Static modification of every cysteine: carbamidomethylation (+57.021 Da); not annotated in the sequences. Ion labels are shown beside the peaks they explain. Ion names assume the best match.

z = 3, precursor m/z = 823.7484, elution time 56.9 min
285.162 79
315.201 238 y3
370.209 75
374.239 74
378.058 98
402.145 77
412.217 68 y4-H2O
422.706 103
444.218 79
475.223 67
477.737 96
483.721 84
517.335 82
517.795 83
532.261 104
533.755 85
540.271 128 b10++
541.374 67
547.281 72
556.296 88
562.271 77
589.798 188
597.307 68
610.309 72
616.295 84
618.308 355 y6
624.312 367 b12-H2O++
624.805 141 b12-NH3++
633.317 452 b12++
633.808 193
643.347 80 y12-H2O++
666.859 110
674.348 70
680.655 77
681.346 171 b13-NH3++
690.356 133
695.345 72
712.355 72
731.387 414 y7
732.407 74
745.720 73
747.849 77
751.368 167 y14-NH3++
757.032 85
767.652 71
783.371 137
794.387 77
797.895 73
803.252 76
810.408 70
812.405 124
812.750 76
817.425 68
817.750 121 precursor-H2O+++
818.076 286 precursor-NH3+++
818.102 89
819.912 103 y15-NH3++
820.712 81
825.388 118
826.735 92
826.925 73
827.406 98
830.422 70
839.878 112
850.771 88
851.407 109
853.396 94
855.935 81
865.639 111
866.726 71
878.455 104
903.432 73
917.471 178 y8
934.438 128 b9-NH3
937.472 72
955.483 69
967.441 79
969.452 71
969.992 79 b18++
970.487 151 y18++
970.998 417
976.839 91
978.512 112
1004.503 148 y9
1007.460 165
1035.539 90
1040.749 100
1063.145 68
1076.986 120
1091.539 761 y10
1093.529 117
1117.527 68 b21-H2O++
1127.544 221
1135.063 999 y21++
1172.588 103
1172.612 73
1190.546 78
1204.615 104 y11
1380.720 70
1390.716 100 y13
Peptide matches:
* SISNQANVHQSVISSWLSTDPAK, very strong
Modifications: none
Chemical formula: C106H169N31O37
Calculated mass: 2468.2296 Da
Precursor error: -2.5 ppm
Explained intensity: 44%
Bond coverage: 11 of 22
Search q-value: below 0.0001
Observed mass: 2468.223 Da
Cleavage: one end was not made by the enzyme
Stretches of unproven order: S1-I2, S3-Q5, A6-Q10, S11-V12, T19-D20, P21-K23

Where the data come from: Species: Homo sapiens. Sample details: material: esophagogastric junction tissue. The proteins had been digested by trypsin. The data come from autoflex.